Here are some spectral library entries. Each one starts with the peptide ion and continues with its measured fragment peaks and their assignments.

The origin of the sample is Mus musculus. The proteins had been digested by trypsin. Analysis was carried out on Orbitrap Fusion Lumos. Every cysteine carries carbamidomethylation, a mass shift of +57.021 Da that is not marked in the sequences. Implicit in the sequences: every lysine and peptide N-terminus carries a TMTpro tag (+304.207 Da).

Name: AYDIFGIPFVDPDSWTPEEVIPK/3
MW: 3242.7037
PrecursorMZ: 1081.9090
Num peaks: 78
120.080 58 imm F
136.075 39 imm Y
138.055 13
159.091 25 imm W
185.092 20 internal DP-CO
197.128 11
199.107 45 internal TP
213.086 62 internal DP
217.133 70 internal PF-CO
227.102 77 internal PE
229.117 13 internal DI
230.170 63
232.176 10
245.128 102 internal PF
282.108 28 internal PDS-H2O
300.118 74 internal PDS
305.214 64 whole tag
316.202 14
328.113 19 internal DPD
328.150 17 internal TPE
344.196 30 internal PFV
348.256 28 a(1)
356.145 174 internal PEE
376.251 94 b(1)
388.287 39
392.224 12
397.135 14
415.145 17 internal DPDS
427.218 49
436.254 36
451.319 153 y(1)
455.213 124 internal PEEV
457.195 38 internal TPEE
459.223 112 internal PFVD
468.187 12
486.198 16 internal PDSW
486.260 11
535.323 50
538.250 12
539.314 59 b(2)
547.368 36
548.372 999 y(2)
556.261 20
568.297 19 internal PEEVI
569.235 43
583.215 10
587.244 16 internal PDSWT
635.403 21
653.337 10
654.341 410 b(3)
661.456 98 y(3)
671.303 12 internal PFVDPD
682.391 44
684.260 13
702.271 12
739.429 23 a(4)
758.334 12
760.524 23 y(4)
767.425 196 b(4)
783.438 36
806.468 35
870.468 11
886.498 19 a(5)
914.493 171 b(5)
917.419 10
921.496 21
939.492 13
970.515 21
971.515 559 b(6)
1028.535 16
1056.604 101 a(7)
1084.598 288 b(7)
1115.662 64 y(7)
1143.567 28
1257.611 15
1326.632 29
1344.639 18
1543.817 13
Certainty: very strong